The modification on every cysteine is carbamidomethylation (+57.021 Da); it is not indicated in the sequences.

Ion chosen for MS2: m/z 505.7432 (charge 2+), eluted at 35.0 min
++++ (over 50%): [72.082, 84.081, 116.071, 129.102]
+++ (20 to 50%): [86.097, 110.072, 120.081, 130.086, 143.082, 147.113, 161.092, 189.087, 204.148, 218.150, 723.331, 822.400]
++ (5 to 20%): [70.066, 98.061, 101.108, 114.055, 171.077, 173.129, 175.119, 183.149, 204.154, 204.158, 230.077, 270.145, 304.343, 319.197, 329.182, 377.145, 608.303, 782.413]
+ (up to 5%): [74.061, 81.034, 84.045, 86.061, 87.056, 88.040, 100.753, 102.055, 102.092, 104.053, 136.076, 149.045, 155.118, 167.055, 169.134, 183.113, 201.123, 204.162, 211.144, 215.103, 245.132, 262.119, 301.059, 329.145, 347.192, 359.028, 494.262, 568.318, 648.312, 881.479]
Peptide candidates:
#1 STVDNFEAK (very high)
PTMs: none | Elemental formula: C43H67N11O17 | Calculated monoisotopic mass: 1009.4716 Da | Mass error: +0.2 ppm | Bonds covered: 7 of 8 | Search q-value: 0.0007 | Residues the ladder does not order: S1-T2
Matched peaks: 72.08 imm(V) | 74.06 imm(T) | 84.05 imm(E-H2O) | 84.08 imm(K-NH3) | 87.06 imm(N) | 88.04 imm(D) | 101.11 imm(K) | 102.06 imm(E) | 120.08 imm(F) | 129.10 y1-H2O | 130.09 y1-NH3 | 147.11 y1 | 161.09 a2 | 171.08 b2-H2O | 189.09 b2 | 201.12 y2-NH3 | 218.15 y2 | 270.15 b3-H2O | 329.15 internal VDN | 329.18 y3-H2O | 347.19 y3 | 377.15 internal DNF | 494.26 y4 | 608.30 y5 | 723.33 y6 | 822.40 y7

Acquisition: The protein sample was treated with trypsin for digestion. These spectra were measured on Q Exactive.